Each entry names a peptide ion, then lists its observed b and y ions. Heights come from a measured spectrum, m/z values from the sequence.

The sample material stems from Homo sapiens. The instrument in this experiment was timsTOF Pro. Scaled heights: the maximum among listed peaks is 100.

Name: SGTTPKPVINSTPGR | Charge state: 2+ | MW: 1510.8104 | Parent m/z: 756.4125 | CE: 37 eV
mass/charge	rel_int	label
246.108	33	b3
329.193	20	y3
347.156	11	b4
430.241	15	y4
444.209	28	b5
517.273	5	y5
572.304	42	b6
631.316	32	y6
669.357	37	b7
744.400	26	y7
768.425	30	b8
843.468	19	y8
881.509	5	b9
940.521	100	y9
995.552	19	b10
1068.616	5	y10
1165.669	11	y11
1183.632	11	b12
1266.716	16	y12

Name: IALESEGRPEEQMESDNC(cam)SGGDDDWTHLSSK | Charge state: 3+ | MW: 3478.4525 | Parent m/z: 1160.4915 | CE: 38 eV
mass/charge	rel_int	label
434.261	88	y4
571.320	78	y5
643.330	20	b6
940.871	34	y17(2+)
1005.393	98	y18(2+)
1081.952	100	b19(2+)
1082.548	35	b10
1196.487	32	b22(2+)
1311.514	15	b24(2+)
1312.511	32	y23(2+)
1404.553	77	b25(2+)
1455.077	72	b26(2+)
1470.689	62	b13
1580.149	40	b28(2+)

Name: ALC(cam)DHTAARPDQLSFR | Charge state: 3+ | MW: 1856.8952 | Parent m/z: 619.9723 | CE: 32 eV
mass/charge	rel_int	label
409.219	100	y3
498.738	93	b9(2+)
580.812	75	y10(2+)
604.777	73	b11(2+)
631.336	60	y11(2+)
650.362	55	y5
699.865	38	y12(2+)
757.379	42	y13(2+)
837.394	35	y14(2+)
840.367	43	b8
842.399	48	b15(2+)
996.468	43	b9